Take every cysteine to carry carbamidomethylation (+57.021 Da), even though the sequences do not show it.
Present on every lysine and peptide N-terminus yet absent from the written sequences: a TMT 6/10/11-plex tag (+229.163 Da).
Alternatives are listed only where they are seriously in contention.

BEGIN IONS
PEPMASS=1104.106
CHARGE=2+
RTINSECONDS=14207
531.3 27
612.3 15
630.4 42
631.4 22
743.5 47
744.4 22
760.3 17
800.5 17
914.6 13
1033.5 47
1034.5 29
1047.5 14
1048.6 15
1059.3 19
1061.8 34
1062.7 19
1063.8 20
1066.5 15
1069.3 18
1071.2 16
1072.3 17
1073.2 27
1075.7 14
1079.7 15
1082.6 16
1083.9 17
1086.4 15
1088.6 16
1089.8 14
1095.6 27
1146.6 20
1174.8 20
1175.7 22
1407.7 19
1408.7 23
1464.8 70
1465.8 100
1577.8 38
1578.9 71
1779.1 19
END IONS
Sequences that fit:
  SITVIGGGFLGSELACALGR | 90%
Modified residues: only the fixed ones | Share of listed intensity explained: 50% | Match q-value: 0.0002 | Protein match: Apoptosis-inducing factor 1, mitochondrial (Aifm1, Q9JM53) | Residues: 301-320 | Taxon: Rattus norvegicus | Order not shown by the fragments: S1-T3, G11-E13, L14-R20
Peak assignments: b_3 (531.3), b_4-H2O (612.3), b_4 (630.4), b_4 isotope (631.4), b_5 (743.5), b_5 isotope (744.4), y_7 (760.3), b_6 (800.5), b_8 (914.6), y_10 (1033.5), y_10 isotope (1034.5), b_9 (1061.8), b_9 isotope (1062.7), y_11 (1146.6), b_10 (1174.8), y_14 (1407.7), y_15 (1464.8), y_16 (1577.8)

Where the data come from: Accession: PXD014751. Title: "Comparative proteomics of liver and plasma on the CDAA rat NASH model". Sample organism: Rattus norvegicus. The sample: strain: Han Wistar (RjHan:WI); time: 12 weeks on diet; diet: CDAA and CSAA animals mixed in one TMT plex. Proteins were proteolysed with trypsin. Instrument: Orbitrap Fusion Lumos; fragmentation: CID. Fragments were measured at unit resolution, so match them within 0.5 m/z.